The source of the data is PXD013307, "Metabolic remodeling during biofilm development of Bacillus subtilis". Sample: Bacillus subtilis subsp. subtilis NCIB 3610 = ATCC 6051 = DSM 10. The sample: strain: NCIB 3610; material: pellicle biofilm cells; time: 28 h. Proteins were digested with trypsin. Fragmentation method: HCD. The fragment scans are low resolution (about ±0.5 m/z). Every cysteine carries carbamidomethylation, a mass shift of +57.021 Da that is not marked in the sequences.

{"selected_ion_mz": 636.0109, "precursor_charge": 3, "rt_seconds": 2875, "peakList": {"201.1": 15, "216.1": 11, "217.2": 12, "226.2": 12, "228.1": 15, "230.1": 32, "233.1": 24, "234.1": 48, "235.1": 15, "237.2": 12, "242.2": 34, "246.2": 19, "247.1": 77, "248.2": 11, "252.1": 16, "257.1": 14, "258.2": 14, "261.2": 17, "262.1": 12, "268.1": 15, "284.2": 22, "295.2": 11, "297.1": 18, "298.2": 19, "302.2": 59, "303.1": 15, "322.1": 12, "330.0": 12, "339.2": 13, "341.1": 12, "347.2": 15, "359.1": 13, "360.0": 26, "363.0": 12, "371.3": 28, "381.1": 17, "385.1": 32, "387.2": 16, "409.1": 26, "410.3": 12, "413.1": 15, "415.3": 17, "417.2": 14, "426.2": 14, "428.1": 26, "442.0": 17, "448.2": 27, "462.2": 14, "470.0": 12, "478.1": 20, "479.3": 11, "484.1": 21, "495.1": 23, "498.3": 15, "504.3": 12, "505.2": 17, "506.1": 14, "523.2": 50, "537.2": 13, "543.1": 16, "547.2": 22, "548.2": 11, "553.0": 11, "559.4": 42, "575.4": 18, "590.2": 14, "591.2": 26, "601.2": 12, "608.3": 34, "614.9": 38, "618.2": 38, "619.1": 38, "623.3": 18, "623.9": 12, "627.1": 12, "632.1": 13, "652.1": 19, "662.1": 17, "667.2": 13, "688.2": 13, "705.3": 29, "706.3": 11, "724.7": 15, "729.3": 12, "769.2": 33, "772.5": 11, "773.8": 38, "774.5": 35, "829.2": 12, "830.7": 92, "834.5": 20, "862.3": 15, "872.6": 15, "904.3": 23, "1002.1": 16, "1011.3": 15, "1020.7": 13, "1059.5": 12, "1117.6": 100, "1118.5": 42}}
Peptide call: VM(+15.99)LGMLKPWEGTVTISK (prob. 0.99)
PTMs: oxidation on M2
Calculated monoisotopic mass: 1905.0104 Da
Mass error: +0.3 ppm
Source protein: High-affinity zinc uptake system ATP-binding protein ZnuC (znuC, O34946)
Protein positions: 48-64
Taxon: Bacillus subtilis
Fragment annotation: 216.1 y2-H2O, 234.1 y2, 247.1 b2, 347.2 y3, 417.2 b4, 448.2 y4, 559.4 y10 2+, 623.3 y11 2+, 705.3 y7, 706.3 y7 isotope, 773.8 y14 2+, 830.7 y15 2+, 834.5 y8, 1117.6 y10, 1118.5 y10 isotope